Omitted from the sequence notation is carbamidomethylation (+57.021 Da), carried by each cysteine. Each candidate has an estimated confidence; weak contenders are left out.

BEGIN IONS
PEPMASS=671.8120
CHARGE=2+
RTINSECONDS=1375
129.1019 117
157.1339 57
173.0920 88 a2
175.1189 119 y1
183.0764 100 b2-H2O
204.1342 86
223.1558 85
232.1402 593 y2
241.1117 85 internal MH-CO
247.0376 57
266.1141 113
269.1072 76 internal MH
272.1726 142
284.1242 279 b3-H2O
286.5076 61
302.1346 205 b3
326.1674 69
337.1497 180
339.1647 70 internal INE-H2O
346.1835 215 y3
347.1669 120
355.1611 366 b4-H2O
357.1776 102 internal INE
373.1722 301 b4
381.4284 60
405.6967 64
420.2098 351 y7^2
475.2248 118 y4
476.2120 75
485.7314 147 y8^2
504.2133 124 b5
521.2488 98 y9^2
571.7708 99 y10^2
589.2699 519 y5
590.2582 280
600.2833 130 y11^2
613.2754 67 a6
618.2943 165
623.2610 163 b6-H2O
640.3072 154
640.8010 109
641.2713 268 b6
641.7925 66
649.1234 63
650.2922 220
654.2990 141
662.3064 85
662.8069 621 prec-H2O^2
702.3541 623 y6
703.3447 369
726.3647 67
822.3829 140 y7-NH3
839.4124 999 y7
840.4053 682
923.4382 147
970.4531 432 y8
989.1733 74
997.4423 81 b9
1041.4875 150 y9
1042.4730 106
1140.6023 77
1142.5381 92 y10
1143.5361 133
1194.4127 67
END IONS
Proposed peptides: {"[Acetyl]-TGTAMHINENGR": "fairly high"}
Monoisotopic mass: 1341.6095 Da | Precursor error: -0.1 ppm | Cleavages seen: 11 of 11 | Protein's organism: Flavobacterium johnsoniae | Measured neutral mass: 1341.609 Da

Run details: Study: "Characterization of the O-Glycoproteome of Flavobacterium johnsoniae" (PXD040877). Material from Flavobacterium johnsoniae UW101 was analysed. The sample: strain: UW101; extract: SDS-PAGE gel bands, trypsin digest. Proteolytic enzyme: trypsin. MS instrument: Orbitrap Fusion Lumos.